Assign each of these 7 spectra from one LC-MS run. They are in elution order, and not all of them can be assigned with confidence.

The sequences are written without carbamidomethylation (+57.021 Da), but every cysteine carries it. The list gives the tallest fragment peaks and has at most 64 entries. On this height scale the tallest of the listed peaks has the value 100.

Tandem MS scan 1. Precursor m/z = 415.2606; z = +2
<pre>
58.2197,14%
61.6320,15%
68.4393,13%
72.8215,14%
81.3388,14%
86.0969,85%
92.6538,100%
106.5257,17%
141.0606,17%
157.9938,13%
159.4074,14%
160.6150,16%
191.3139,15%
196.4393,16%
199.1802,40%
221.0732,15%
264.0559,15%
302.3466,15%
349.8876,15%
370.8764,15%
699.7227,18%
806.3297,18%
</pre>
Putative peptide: IIRILDS
Match probability: 15%
Other contenders: LLRLIDS, probability 15%; LLRLLDS, probability 15%; ILRLLDS, probability 15%; something else, probability 40%
I/L variants: identical fragment masses.
Peak labels for the leading candidate:
- 86.10: immonium L/I
- 199.18: a2
- 221.07: y2

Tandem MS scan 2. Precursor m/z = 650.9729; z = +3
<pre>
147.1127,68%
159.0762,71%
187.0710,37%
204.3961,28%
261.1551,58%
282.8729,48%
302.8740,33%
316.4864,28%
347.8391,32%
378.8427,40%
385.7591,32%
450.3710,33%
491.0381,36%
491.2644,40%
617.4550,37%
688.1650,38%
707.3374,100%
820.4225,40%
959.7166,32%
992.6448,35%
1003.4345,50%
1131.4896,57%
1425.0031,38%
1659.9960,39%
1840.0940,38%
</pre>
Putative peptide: GESDRLSEEQLSEMVNK
Match probability: 90%
Other contenders: none
Protein's organism: Sparus aurata
Peak labels:
- 147.11: y1
- 159.08: a2
- 187.07: b2
- 261.16: y2
- 491.26: y4
- 707.34: y6
- 820.42: y7
- 1003.43: b9
- 1131.49: b10

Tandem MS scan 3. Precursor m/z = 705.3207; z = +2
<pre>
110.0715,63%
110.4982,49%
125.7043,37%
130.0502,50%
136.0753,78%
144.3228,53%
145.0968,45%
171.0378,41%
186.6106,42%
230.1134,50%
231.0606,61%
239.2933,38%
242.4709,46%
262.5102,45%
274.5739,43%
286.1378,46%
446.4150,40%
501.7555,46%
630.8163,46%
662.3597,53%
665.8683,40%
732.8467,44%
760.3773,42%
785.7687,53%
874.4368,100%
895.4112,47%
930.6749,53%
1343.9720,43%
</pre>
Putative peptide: DDAFSPDGGYIPR
Match probability: 90%
Other contenders: none
Protein's organism: Sparus aurata
Peak labels:
- 136.08: immonium Y
- 231.06: b2
- 662.36: y6
- 760.38: y7-NH3
- 874.44: y8

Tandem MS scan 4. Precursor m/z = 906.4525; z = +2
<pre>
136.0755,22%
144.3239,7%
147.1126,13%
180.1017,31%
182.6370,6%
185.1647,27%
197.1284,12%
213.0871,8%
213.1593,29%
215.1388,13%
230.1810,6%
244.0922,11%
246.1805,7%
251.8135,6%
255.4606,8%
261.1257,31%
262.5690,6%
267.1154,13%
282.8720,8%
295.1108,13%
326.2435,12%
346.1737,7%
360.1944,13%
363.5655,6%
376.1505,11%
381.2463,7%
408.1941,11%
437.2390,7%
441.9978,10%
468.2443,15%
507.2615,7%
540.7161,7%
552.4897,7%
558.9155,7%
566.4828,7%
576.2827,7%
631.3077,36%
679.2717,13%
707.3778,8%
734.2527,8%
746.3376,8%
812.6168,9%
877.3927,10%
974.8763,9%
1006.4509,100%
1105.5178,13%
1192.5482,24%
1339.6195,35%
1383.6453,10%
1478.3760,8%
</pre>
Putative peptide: LVIM(+15.99)FSVPYDYGTYK
Match probability: 99%
Other contenders: none
Protein's organism: Sparus aurata
Peak labels:
- 136.08: immonium Y
- 147.11: y1
- 185.16: a2
- 197.13: int VP
- 213.16: b2
- 261.13: int IM(+15.99)
- 267.12: int M(+15.99)F-CO
- 295.11: int M(+15.99)F
- 326.24: b3
- 360.19: int VIM(+15.99)
- 376.15: int PYD
- 408.19: int IM(+15.99)F
- 468.24: y4
- 507.26: int VIM(+15.99)F
- 631.31: y5
- 707.38: b6
- 746.34: y6
- 1006.45: y8
- 1105.52: y9
- 1192.55: y10
- 1339.62: y11

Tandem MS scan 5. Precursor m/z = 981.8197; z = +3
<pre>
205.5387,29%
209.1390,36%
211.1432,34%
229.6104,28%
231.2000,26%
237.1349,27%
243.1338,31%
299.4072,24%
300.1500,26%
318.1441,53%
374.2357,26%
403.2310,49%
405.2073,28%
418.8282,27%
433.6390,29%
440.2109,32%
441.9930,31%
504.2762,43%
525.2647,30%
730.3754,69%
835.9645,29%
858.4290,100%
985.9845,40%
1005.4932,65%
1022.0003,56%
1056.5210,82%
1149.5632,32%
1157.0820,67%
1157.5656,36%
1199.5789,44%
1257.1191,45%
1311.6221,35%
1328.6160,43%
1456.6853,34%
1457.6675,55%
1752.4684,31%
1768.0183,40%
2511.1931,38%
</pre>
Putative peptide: YGPLSNSIAAGETLIQEGHFGAPEVTER
Match probability: 90%
Other contenders: none
Protein's organism: Sparus aurata
Peak labels:
- 211.14: int PL
- 318.14: b3
- 405.21: y3
- 504.28: y4
- 730.38: y6
- 858.43: y8
- 1005.49: y9
- 1056.52: y20 2+
- 1199.58: y11
- 1257.12: y24 2+
- 1328.62: y12
- 1456.69: y13

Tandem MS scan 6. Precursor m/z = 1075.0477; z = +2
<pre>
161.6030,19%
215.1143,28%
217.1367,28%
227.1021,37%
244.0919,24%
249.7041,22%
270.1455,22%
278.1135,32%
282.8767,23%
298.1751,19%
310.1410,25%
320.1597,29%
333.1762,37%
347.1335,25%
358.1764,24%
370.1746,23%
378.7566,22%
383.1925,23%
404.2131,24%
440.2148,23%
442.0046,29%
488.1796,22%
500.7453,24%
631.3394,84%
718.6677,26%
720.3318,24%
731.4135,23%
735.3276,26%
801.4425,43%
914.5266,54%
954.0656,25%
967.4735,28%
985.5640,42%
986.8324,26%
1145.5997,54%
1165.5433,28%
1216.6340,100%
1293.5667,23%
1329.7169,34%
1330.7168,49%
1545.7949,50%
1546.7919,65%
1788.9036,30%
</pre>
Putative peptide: VVYGGGASEIACALAVNLAADK
Match probability: 90%
Other contenders: none
Protein's organism: Sparus aurata
Peak labels:
- 278.11: int YGG
- 320.16: int VYG
- 333.18: y3
- 404.21: y4
- 631.34: y6
- 801.44: y8
- 914.53: y9
- 967.47: y20-NH3 2+
- 985.56: y10
- 1145.60: y11
- 1216.63: y12
- 1329.72: y13
- 1330.72: y13 isotope
- 1545.79: y15
- 1546.79: y15 isotope

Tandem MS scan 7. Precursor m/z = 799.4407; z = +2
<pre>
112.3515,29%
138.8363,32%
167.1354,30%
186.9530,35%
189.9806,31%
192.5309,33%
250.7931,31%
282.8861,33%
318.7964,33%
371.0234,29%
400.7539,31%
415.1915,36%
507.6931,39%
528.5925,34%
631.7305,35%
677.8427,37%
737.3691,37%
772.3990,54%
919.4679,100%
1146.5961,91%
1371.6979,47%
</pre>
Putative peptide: LLPQNIFSFYISR
Match probability: 90%
Other contenders: none
Protein's organism: Sparus aurata
Peak labels:
- 677.84: y11-NH3 2+
- 772.40: y6
- 919.47: y7
- 1146.60: y9
- 1371.70: y11

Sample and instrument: The sample originates from Sparus aurata. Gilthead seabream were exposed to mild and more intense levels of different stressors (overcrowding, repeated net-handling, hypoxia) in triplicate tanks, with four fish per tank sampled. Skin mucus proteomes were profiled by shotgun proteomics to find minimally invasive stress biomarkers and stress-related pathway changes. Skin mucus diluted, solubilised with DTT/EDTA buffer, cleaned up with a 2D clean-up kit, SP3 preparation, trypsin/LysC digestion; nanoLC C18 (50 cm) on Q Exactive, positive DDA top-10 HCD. Sample conditions: material: skin mucus; treatment: hypoxia. The peptides come from proteins digested with trypsin. Instrument | Q Exactive.